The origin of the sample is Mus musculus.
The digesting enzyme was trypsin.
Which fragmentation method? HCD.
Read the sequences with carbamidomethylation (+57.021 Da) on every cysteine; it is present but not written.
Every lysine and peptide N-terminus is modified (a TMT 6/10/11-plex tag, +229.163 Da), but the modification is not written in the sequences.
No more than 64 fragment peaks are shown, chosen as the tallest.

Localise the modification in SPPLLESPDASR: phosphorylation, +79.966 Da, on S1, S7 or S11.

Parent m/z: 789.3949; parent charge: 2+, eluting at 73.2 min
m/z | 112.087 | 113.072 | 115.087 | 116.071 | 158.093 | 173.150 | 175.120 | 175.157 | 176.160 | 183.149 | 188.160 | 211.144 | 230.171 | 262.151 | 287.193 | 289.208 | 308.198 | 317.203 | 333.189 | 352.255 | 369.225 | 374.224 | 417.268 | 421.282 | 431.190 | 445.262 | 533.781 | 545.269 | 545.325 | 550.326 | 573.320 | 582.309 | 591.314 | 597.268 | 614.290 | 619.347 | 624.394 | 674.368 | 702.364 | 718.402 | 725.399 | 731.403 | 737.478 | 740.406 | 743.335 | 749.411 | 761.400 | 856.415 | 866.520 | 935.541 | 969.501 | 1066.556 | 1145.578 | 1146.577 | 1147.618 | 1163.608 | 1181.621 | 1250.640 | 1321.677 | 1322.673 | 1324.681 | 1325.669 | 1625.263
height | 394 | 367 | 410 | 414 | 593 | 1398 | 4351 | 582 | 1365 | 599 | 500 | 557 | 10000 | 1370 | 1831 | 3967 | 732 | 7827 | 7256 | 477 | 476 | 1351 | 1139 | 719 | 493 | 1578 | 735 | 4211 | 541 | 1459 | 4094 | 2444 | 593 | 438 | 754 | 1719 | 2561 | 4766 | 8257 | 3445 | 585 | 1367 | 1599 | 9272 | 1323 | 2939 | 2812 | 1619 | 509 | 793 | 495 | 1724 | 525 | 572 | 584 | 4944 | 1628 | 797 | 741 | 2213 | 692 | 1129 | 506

Site: S7. Peptide: SPPLLES[Phospho]PDASR. Checked against y2 at 262.151, y3 at 333.189 and y5 at 545.269: S7 fits, no fit for S11. Fits S7, not S1: b1 at 317.203, b4 at 624.394 and b5 at 737.478.

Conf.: very high, 99%
Peak assignments:
cleaved tag 230.171
prec-98(2+) 740.406
b1 317.203
y3 333.189
y11-98 1163.608
y1 175.120
y5 545.269
a1 289.208
b4 624.394
y11-98(2+) 582.309
y10-98 1066.556
y8-98 856.415
b5 737.478
internal PPLLE 550.326
y2 262.151
y7-98 743.335
b7-98 935.541
y6-98 614.290
y10-98(2+) 533.781
internal PPL 308.198
internal PPLL 421.282
internal PL-28 183.149
y1-17 158.093
b9-98 1147.618
internal PL 211.144
b6 866.520
y9-98 969.501
y4-17 431.190
imm R-17 112.087